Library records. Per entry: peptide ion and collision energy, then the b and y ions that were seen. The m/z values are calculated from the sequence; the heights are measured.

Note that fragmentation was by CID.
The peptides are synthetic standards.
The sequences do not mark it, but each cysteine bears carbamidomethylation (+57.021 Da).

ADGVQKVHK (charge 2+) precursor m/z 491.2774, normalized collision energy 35
147.113 -- 8 "y1+"
244.093 -- 8 "b3+"
284.172 -- 8 "y2+"
343.161 -- 8 "b4+"
369.735 -- 8 "y6++"
383.240 -- 12 "y3+"
398.245 -- 100 "y7++"
418.225 -- 20 "b8++"
455.759 -- 44 "y8++"
471.220 -- 24 "b5+"
511.335 -- 8 "y4+"
599.315 -- 16 "b6+"
639.394 -- 20 "y5+"
698.383 -- 12 "b7+"
738.462 -- 4 "y6+"
835.442 -- 40 "b8+"

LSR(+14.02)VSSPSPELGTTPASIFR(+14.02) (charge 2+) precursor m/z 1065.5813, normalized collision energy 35
371.240 -- 4 "b3+"
449.287 -- 2 "y3+"
470.309 -- 5 "b4+"
527.780 -- 2 "b10++"
536.319 -- 4 "y4+"
538.809 -- 3 "y10++"
557.341 -- 5 "b5+"
603.330 -- 2 "y11++"
607.356 -- 1 "y5+"
612.833 -- 4 "b12++"
644.373 -- 13 "b6+"
651.856 -- 6 "y12++"
663.357 -- 2 "b13++"
704.409 -- 41 "y6+"
713.880 -- 3 "b14++"
741.425 -- 4 "b7+"
743.899 -- 4 "y14++"
762.407 -- 1 "b15++"
787.415 -- 7 "y15++"
805.457 -- 16 "y7+"
828.457 -- 18 "b8+"
841.441 -- 4 "b17++"
880.465 -- 6 "y17++"
897.983 -- 6 "b18++"
906.504 -- 12 "y8+"
925.510 -- 4 "b9+"
963.526 -- 39 "y9+"
965.523 -- 8 "y18++"
971.518 -- 2 "b19++"
1009.039 -- 8 "y19++"
1054.553 -- 48 "b10+"
1076.610 -- 55 "y10+"
1167.637 -- 23 "b11+"
1205.652 -- 5 "y11+"
1224.658 -- 11 "b12+"
1302.705 -- 52 "y12+"
1325.706 -- 14 "b13+"
1389.737 -- 15 "y13+"
1426.754 -- 39 "b14+"
1486.790 -- 100 "y14+"
1573.822 -- 23 "y15+"
1594.844 -- 11 "b16+"
1660.854 -- 37 "y16+"
1681.875 -- 8 "b17+"
1759.922 -- 24 "y17+"
1794.960 -- 16 "b18+"
1942.028 -- 29 "b19+"

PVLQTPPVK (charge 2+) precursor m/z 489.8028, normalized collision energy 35
147.113 -- 2 "y1+"
197.128 -- 24 "b2+"
310.213 -- 9 "b3+"
343.234 -- 3 "y3+"
391.742 -- 4 "y7++"
438.271 -- 10 "b4+"
440.287 -- 28 "y4+"
441.276 -- 5 "y8++"
539.319 -- 13 "b5+"
541.334 -- 22 "y5+"
636.372 -- 2 "b6+"
669.393 -- 23 "y6+"
782.477 -- 100 "y7+"
832.493 -- 10 "b8+"
881.545 -- 8 "y8+"

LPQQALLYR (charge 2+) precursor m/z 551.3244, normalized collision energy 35
175.119 -- 2 "y1+"
211.144 -- 2 "b2+"
338.182 -- 9 "y2+"
339.203 -- 2 "b3+"
446.256 -- 5 "y7++"
451.266 -- 13 "y3+"
467.261 -- 3 "b4+"
494.782 -- 100 "y8++"
538.298 -- 3 "b5+"
564.350 -- 10 "y4+"
635.388 -- 16 "y5+"
651.382 -- 4 "b6+"
763.446 -- 19 "y6+"
764.466 -- 9 "b7+"
891.505 -- 15 "y7+"
927.530 -- 1 "b8+"
988.557 -- 2 "y8+"

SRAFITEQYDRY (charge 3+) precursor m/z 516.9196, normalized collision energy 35
182.081 -- 7 "y1+"
231.627 -- 3 "b4++"
244.140 -- 1 "b2+"
288.169 -- 2 "b5++"
308.640 -- 11 "y4++"
315.178 -- 3 "b3+"
338.182 -- 9 "y2+"
338.692 -- 15 "b6++"
372.669 -- 31 "y5++"
403.214 -- 34 "b7++"
437.190 -- 17 "y6++"
453.209 -- 67 "y3+"
462.246 -- 9 "b4+"
467.243 -- 57 "b8++"
487.714 -- 25 "y7++"
544.256 -- 4 "y8++"
548.775 -- 33 "b9++"
575.330 -- 35 "b5+"
606.288 -- 7 "b10++"
616.273 -- 100 "y4+"
617.791 -- 30 "y9++"
653.309 -- 2 "y10++"
676.378 -- 30 "b6+"
684.339 -- 64 "b11++"
744.331 -- 49 "y5+"
805.420 -- 20 "b7+"
873.374 -- 7 "y6+"
933.479 -- 6 "b8+"
974.421 -- 2 "y7+"

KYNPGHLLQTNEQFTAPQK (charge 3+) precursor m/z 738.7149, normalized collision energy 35
275.171 -- 2 "y2+"
292.166 -- 7 "b2+"
349.174 -- 7 "b6++"
372.224 -- 56 "y3+"
405.716 -- 14 "b7++"
406.208 -- 16 "b3+"
410.222 -- 2 "y7++"
443.261 -- 21 "y4+"
462.259 -- 16 "b8++"
474.743 -- 5 "y8++"
503.261 -- 3 "b4+"
526.288 -- 36 "b9++"
531.764 -- 3 "y9++"
544.309 -- 28 "y5+"
560.283 -- 6 "b5+"
576.812 -- 18 "b10++"
582.288 -- 8 "y10++"
633.833 -- 21 "b11++"
646.318 -- 23 "y11++"
691.377 -- 48 "y6+"
697.342 -- 25 "b6+"
698.354 -- 60 "b12++"
702.859 -- 27 "y12++"
762.384 -- 30 "b13++"
810.426 -- 23 "b7+"
819.436 -- 40 "y7+"
827.931 -- 15 "y14++"
835.918 -- 31 "b14++"
856.442 -- 9 "y15++"
886.442 -- 42 "b15++"
904.968 -- 53 "y16++"
921.960 -- 100 "b16++"
923.510 -- 52 "b8+"
948.479 -- 26 "y8+"
961.990 -- 32 "y17++"
970.487 -- 3 "b17++"
1034.516 -- 41 "b18++"
1043.521 -- 54 "y18++"
1051.568 -- 13 "b9+"
1062.521 -- 24 "y9+"
1163.569 -- 29 "y10+"
1266.659 -- 3 "b11+"
1291.628 -- 14 "y11+"
1395.702 -- 2 "b12+"
1404.712 -- 4 "y12+"
1517.796 -- 2 "y13+"

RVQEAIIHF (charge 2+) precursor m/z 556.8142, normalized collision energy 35
166.086 -- 2 "y1+"
257.143 -- 2 "b4++"
303.145 -- 31 "y2+"
349.203 -- 2 "b6++"
405.745 -- 2 "b7++"
416.229 -- 8 "y3+"
474.275 -- 92 "b8++"
513.278 -- 6 "b4+"
529.313 -- 2 "y4+"
584.315 -- 4 "b5+"
600.350 -- 3 "y5+"
697.399 -- 25 "b6+"
810.483 -- 100 "b7+"
947.542 -- 2 "b8+"

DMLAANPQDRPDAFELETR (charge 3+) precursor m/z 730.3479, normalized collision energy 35
247.075 -- 8 "b2+"
360.159 -- 13 "b3+"
431.196 -- 10 "b4+"
502.233 -- 9 "b5+"
518.293 -- 2 "y4+"
539.264 -- 2 "y9++"
556.761 -- 2 "b10++"
616.276 -- 8 "b6+"
617.315 -- 5 "y10++"
647.336 -- 4 "y5+"
662.801 -- 2 "b12++"
674.828 -- 4 "y11++"
698.320 -- 5 "b13++"
713.329 -- 4 "b7+"
771.854 -- 2 "b14++"
787.384 -- 63 "y13++"
794.404 -- 3 "y6+"
836.375 -- 3 "b15++"
844.405 -- 35 "y14++"
865.441 -- 2 "y7+"
879.924 -- 100 "y15++"
892.917 -- 15 "b16++"
915.442 -- 71 "y16++"
957.439 -- 3 "b17++"
971.984 -- 51 "y17++"
1077.521 -- 2 "y9+"

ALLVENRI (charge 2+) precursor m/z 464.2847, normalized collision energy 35
132.102 -- 2 "y1+"
185.128 -- 43 "b2+"
288.203 -- 3 "y2+"
298.213 -- 55 "b3+"
372.224 -- 84 "y6++"
397.281 -- 44 "b4+"
398.737 -- 75 "b7++"
402.246 -- 22 "y3+"
428.766 -- 5 "y7++"
526.324 -- 11 "b5+"
531.289 -- 96 "y4+"
630.357 -- 100 "y5+"
640.366 -- 2 "b6+"
743.441 -- 87 "y6+"
796.468 -- 17 "b7+"

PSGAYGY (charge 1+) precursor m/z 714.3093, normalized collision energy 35
239.103 -- 2 "y2+"
242.114 -- 13 "b3+"
313.151 -- 43 "b4+"
402.166 -- 17 "y3+"
473.203 -- 4 "y4+"
476.214 -- 100 "b5+"
530.225 -- 9 "y5+"
533.235 -- 62 "b6+"
617.257 -- 11 "y6+"

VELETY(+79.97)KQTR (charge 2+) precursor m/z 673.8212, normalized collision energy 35
229.118 -- 10 "b2+"
276.167 -- 4 "y2+"
342.202 -- 4 "b3+"
404.225 -- 8 "y3+"
438.702 -- 10 "y6++"
471.245 -- 3 "b4+"
503.224 -- 9 "y7++"
532.320 -- 9 "y4+"
559.766 -- 100 "y8++"
624.287 -- 23 "y9++"
775.350 -- 15 "y5+"
815.322 -- 2 "b6+"
876.398 -- 33 "y6+"
943.417 -- 1 "b7+"
1005.440 -- 5 "y7+"
1071.476 -- 3 "b8+"
1118.524 -- 9 "y8+"
1172.523 -- 1 "b9+"